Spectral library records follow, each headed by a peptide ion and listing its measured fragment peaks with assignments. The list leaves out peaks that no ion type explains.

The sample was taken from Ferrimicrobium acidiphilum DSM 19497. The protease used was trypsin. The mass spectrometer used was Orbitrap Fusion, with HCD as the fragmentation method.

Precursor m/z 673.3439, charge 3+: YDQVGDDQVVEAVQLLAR
(175.118 36) <y1>
(229.119 93) <VE internal>
(244.092 46) <DQ internal>
(246.156 222) <y2>
(359.240 206) <y3>
(407.157 187) <b3>
(472.325 290) <y4>
(499.805 57) <y9^2>
(506.224 192) <b4>
(600.385 586) <y5>
(678.280 83) <b6>
(699.454 430) <y6>
(770.492 506) <y7>
(793.297 57) <b7>
(881.527 73) <y8-18>
(882.515 57) <y8-17>
(899.534 999) <y8>
(904.344 77) <b8-17>
(921.362 492) <b8>
(998.603 594) <y9>
(1002.423 130) <b9-18>
(1003.397 110) <b9-17>
(1020.432 552) <b9>
(1097.661 74) <y10>
(1119.493 89) <b10>
(1248.541 82) <b11>
(1319.568 152) <b12>
Certainty: firm, 99%

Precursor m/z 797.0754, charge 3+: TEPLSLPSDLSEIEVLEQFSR
(175.118 118) <y1>
(203.103 125) <a2>
(231.098 189) <b2>
(243.134 122) <EI internal>
(262.151 235) <y2>
(409.219 213) <y3>
(537.279 465) <y4>
(623.341 360) <b6-18>
(629.281 104) <PSDLSE internal>
(641.351 517) <b6>
(666.323 973) <y5>
(779.407 999) <y6>
(874.939 338) <y15^2>
(875.442 413) <y15^2 isotope>
(878.474 740) <y7>
(940.468 99) <b9>
(1007.518 970) <y8>
(1053.543 97) <b10>
(1080.069 177) <y19^2>
(1080.566 301) <y19^2 isotope>
(1120.601 372) <y9>
(1249.652 162) <y10>
(1251.622 155) <b12-18>
(1269.630 210) <b12>
(1336.672 157) <y11>
(1511.756 224) <b14>
Certainty: firm, 99%